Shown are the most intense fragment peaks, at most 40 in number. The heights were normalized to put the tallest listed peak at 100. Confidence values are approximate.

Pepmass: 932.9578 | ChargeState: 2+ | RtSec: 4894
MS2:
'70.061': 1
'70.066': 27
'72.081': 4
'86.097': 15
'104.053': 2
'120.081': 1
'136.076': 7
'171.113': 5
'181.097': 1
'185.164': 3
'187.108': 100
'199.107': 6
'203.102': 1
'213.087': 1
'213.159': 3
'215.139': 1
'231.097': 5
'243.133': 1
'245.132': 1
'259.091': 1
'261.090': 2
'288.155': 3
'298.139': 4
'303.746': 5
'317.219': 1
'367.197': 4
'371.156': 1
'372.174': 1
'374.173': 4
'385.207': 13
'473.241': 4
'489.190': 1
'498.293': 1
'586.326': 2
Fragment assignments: 187.108 y2 | 70.066 imm. P | 86.097 imm. L/I | 385.207 y4 | 136.076 imm. Y | 199.107 internal PT | 171.113 internal AV | 473.241 b4 | 367.197 y4-H2O | 374.173 internal IME | 72.081 imm. V | 213.159 b2 | 288.155 y3 | 185.164 a2 | 261.090 internal ME | 586.326 b5 | 104.053 imm. M | 243.133 internal EL | 215.139 internal EL-CO | 181.097 internal PT-H2O | 498.293 y5 | 245.132 internal IM
Assignment: VIMELMDAVDSYIPTPA (prob. 90%)
PTMs: none; Calculated mass: 1863.8998 Da; Mass error: +0.7 ppm; Measured neutral mass: 1863.901 Da; Residues the ladder does not order: V1-I2, M3-E4, M6-Y12, P16-A17

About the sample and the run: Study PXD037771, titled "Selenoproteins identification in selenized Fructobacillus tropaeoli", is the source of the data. The analysed material came from Fructobacillus tropaeoli. Experimental condition: strain: CRL 2034; material: cell-free extract; medium: MRSf; time: 24 h growth; extract: size-exclusion chromatography selenium peak fraction, trypsin digest. Digestion protease: trypsin. The peptide ions were fragmented by HCD; the mass spectrometer was Q Exactive HF.